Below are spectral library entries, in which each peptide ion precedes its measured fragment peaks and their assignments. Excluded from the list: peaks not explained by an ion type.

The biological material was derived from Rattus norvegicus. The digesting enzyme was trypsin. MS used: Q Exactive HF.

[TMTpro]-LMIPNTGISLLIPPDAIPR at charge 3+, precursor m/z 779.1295
173.128/14 [int. IS-CO] 175.119/13 [y1]
201.123/30 [int. IS] 212.103/59 [int. PN]
240.134/13 [int. GIS-H2O] 255.145/30 [y2-NH3]
258.145/12 [int. GIS] 272.172/60 [y2]
284.124/15 [int. PDA] 295.140/64 [int. PNT-H2O]
313.151/47 [int. PNT] 314.207/19 [int. ISL]
370.172/31 [int. PNTG] 381.177/42 [int. PPDA]
397.205/13 [int. PDAI] 418.298/51 [b1]
456.293/176 [y4] 483.256/14 [int. PNTGI]
494.260/70 [int. PPDAI] 549.339/209 [b2]
570.288/28 [int. PNTGIS] 571.321/40 [y5]
634.428/48 [a3] 662.423/959 [b3]
668.373/106 [y6] 747.415/11 [y7-H2O]
748.399/47 [y7-NH3] 759.475/19 [b4]
765.425/999 [y7] 873.519/123 [b5]
878.509/279 [y8] 956.555/54 [b6-H2O]
974.566/124 [b6] 991.593/198 [y9]
1013.576/228 [b7-H2O] 1031.588/215 [b7]
1104.681/48 [y10] 1116.677/11 [a8]
1144.672/45 [b8] 1191.709/129 [y11]
1213.692/124 [b9-H2O] 1231.704/69 [b9]
1344.788/15 [b10] 1361.813/11 [y13]
Match probability: 0.99

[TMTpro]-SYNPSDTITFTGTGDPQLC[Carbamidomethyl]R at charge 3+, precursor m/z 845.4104
120.081/102 [F immonium] 136.076/28 [Y immonium]
175.119/58 [y1] 187.144/32 [int. TI-CO]
215.139/23 [int. TI] 221.128/57 [int. TF-CO]
226.119/34 [int. PQ] 249.123/35 [int. TF]
282.109/76 [int. PSD-H2O] 300.119/72 [int. PSD]
305.214/37 [tag ion] 335.150/38 [y2]
392.246/47 [b1] 401.166/31 [int. PSDT]
448.233/29 [y3] 555.310/90 [b2]
641.358/37 [a3] 656.318/52 [y5-NH3]
669.353/755 [b3] 673.345/999 [y5]
766.405/31 [b4] 788.372/31 [y6]
825.442/42 [a5] 853.437/128 [b5]
946.441/73 [y8] 951.439/31 [b6-NH3]
968.465/246 [b6] 985.447/34 [y9-H2O]
1003.462/240 [y9] 1051.501/227 [b7-H2O]
1069.512/303 [b7] 1086.498/41 [y10-H2O]
1104.510/175 [y10] 1164.584/44 [b8-H2O]
1182.595/50 [b8] 1251.579/104 [y11]
1265.634/81 [b9-H2O] 1283.643/82 [b9]
1334.615/47 [y12-H2O] 1352.626/172 [y12]
Match probability: 0.99

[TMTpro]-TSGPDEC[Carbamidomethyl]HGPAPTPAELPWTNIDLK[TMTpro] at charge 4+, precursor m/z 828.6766
110.071/52 [H immonium] 159.092/28 [W immonium]
169.097/37 [int. PA] 216.098/40 [int. TN]
256.144/87 [int. PW-CO] 284.139/116 [int. PW]
298.140/67 [int. PAE] 305.214/33 [tag ion]
367.176/43 [int. PWT-H2O] 385.187/43 [int. PWT]
451.320/270 [y1] 499.230/42 [int. PWTN]
564.404/195 [y2] 612.314/37 [int. PWTNI]
679.431/427 [y3] 727.342/27 [int. PWTNID]
762.396/61 [b5] 792.515/99 [y4]
891.432/55 [b6] 906.558/114 [y5]
1007.606/98 [y6] 1051.467/57 [b7]
1160.531/31 [a8] 1188.528/115 [b8]
1245.549/120 [b9] 1273.715/49 [y8-NH3]
1290.738/107 [y8] 1385.642/57 [a11]
1413.639/350 [b11] 1583.745/38 [a13]
1593.729/427 [b13-H2O] 1611.740/309 [b13]
1751.834/57 [a15] 1779.829/195 [b15]
1880.871/129 [a16] 1890.862/60 [b16-H2O]
1908.871/999 [b16] 1993.961/167 [a17]
2003.944/53 [b17-H2O] 2021.956/716 [b17]
Match probability: 0.99